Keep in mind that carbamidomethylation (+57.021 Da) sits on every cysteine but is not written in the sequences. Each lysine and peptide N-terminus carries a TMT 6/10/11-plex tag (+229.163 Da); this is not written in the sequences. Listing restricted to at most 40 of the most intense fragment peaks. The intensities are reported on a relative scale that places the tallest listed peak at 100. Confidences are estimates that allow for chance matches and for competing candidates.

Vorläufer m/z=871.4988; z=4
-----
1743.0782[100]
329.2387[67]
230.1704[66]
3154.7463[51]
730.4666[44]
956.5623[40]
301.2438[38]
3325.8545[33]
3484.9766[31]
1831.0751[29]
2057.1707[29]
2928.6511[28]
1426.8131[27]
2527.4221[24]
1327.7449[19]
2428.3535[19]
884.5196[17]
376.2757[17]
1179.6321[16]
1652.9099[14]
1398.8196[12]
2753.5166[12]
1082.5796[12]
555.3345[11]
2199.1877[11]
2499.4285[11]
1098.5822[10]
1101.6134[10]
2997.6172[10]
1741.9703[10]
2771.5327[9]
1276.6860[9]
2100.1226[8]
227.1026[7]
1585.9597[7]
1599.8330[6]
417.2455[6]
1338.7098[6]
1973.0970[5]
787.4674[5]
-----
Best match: VPEPGCTKVPEPGYTKVPEPGSIK - 90%
Molecular formula: C147[13C]16H264N32[15N]4O44S; Error: -0.1 ppm; Matched intensity: 64%; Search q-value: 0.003; Protein: Small proline-rich protein 3 (SPRR3, Q9UBC9); Protein positions: 93-116; Taxon: Homo sapiens
Fragment assignments: {"227.1026": "int. PE", "230.1704": "whole tag", "301.2438": "a1", "329.2387": "b1", "376.2757": "y1", "555.3345": "b3", "730.4666": "y5", "956.5623": "y7", "1327.7449": "b8", "1398.8196": "a9", "1426.8131": "b9", "1652.9099": "b11", "1831.0751": "y13", "2057.1707": "y15", "2428.3535": "b16", "2499.4285": "a17", "2527.4221": "b17", "2753.5166": "b19", "2928.6511": "y21", "3154.7463": "y23"}

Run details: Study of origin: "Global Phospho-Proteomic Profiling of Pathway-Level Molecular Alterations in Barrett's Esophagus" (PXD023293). Taxonomy: Homo sapiens. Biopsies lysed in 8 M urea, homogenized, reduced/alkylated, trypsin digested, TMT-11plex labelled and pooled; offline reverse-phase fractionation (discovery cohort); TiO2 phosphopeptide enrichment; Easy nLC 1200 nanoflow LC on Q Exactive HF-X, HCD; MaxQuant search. Recorded for this sample: material: esophageal biopsy; multiplexed: Barrett's esophagus, paired adjacent normal and non-Barrett's control biopsies. Proteins were subjected to digestion with trypsin. The mass spectrometer was Q Exactive HF-X. Fragments with a clear isotope pattern were recalculated as singly charged ions.